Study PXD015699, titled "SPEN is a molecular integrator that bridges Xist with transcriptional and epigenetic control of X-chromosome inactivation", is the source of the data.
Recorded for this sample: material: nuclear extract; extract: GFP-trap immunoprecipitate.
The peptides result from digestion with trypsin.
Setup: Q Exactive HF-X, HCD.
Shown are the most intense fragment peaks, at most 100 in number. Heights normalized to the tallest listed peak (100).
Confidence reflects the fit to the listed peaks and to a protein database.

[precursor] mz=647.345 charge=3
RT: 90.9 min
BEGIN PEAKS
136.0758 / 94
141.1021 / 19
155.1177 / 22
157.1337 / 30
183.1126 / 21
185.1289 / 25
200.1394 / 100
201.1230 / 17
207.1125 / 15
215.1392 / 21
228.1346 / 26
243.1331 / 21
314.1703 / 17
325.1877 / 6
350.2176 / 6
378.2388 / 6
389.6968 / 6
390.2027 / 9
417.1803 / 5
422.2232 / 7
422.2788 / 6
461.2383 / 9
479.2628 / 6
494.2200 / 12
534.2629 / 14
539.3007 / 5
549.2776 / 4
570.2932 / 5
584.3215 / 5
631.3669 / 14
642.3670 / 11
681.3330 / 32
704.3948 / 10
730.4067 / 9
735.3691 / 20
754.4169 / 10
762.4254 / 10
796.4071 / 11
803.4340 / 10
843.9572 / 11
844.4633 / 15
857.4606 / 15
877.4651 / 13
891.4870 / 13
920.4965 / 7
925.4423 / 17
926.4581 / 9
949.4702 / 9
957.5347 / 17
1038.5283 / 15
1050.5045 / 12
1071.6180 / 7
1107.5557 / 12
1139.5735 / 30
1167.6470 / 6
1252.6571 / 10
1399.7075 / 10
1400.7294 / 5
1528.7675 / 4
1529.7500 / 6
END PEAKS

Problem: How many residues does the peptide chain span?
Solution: Number of residues: 16.

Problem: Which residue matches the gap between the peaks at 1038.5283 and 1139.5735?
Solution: A residue mass of 101.0477, that of threonine (T), matches the observed gap of 101.0452.

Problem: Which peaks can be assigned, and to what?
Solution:
mz,ion
422.28,y3
796.41,y6
925.44,y7
1038.53,y8
1139.57,y9
570.29,y9++
1252.66,y10
1399.71,y11
1528.77,y12
228.13,b2
389.70,y6-H2O++
200.14,a2
314.17,int(AIE)
390.20,int(IEF)
461.24,int(AIEF)

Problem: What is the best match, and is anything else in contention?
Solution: NIAIEFLTLENEMFKK
Probability: 99%

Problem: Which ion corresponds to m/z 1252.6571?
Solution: The peak at m/z 1252.6571 is assigned to y10, which represents the last 10 residues (LTLENEMFKK), charge 1+.